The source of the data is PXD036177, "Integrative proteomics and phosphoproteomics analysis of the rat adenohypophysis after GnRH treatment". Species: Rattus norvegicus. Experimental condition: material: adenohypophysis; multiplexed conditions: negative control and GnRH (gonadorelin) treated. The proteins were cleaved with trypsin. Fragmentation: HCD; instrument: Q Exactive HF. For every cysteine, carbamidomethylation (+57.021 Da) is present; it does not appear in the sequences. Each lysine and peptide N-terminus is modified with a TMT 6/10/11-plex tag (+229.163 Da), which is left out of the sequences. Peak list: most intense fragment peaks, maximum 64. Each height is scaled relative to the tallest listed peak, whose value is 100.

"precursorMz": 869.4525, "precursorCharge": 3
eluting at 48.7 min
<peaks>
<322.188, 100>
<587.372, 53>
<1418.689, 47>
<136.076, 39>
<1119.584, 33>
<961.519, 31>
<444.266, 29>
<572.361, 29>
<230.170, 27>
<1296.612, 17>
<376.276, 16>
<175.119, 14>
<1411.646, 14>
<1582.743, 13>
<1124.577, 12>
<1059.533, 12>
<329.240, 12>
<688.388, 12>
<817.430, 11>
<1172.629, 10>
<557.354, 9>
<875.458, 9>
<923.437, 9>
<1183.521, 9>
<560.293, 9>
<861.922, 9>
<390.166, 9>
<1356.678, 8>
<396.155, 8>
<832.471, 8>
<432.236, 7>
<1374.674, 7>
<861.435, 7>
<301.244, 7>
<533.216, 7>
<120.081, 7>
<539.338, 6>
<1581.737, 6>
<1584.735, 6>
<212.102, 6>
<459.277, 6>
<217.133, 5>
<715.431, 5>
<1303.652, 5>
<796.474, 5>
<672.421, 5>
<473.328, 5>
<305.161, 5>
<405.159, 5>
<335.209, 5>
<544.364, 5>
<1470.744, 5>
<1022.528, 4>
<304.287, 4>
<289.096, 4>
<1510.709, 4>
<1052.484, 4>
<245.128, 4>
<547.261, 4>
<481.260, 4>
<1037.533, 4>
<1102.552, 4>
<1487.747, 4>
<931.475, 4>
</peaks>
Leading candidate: TQLPYEYYSLPFCQPNK
P(correct): 99%
Mods: only the fixed ones | Elemental formula: C116[13C]8H182N24[15N]2O33S | Mass error: +2.5 ppm | Explained intensity: 43% | Cleavages seen: 12 of 16 | From protein: Transmembrane 9 superfamily member 4 (Tm9sf4, Q4KLL4) | Protein's organism: Rattus norvegicus | Observed mass: 2605.336 Da | Order not fixed by the main ion series: T1-Q2, P4-Y5, Y8-S9, P15-N16
Ion assignments:
| m/z | ion |
|---|---|
| 120.081 | Imm-F |
| 136.076 | Imm-Y |
| 230.170 | intact tag |
| 376.276 | y(1)+ |
| 390.166 | internal PYE |
| 405.159 | internal PFC |
| 459.277 | b(2)+ |
| 533.216 | internal PFCQ |
| 544.364 | a(3)+ |
| 560.293 | y(7)++ |
| 572.361 | b(3)+ |
| 587.372 | y(3)+ |
| 715.431 | y(4)+ |
| 832.471 | b(5)+ |
| 875.458 | y(5)+ |
| 961.519 | b(6)+ |
| 1022.528 | y(6)+ |
| 1102.552 | y(7)-NH3+ |
| 1119.584 | y(7)+ |
| 1124.577 | b(7)+ |
| 1356.678 | b(9)-H2O+ |
| 1374.674 | b(9)+ |
| 1470.744 | b(10)-NH3+ |
| 1487.747 | b(10)+ |
Apparently also in the isolation window: VDIMENQIMDFR/2 at m/z 870.44, with y(1)+ 175.119, y(2)+ 322.188, b(2)+ 444.266, b(3)+ 557.354, b(4)+ 688.388, b(5)+ 817.430, y(7)+ 923.437, b(6)+ 931.475, y(8)+ 1052.484, b(7)+ 1059.533, y(9)+ 1183.521, y(10)+ 1296.612, b(9)+ 1303.652, b(10)+ 1418.689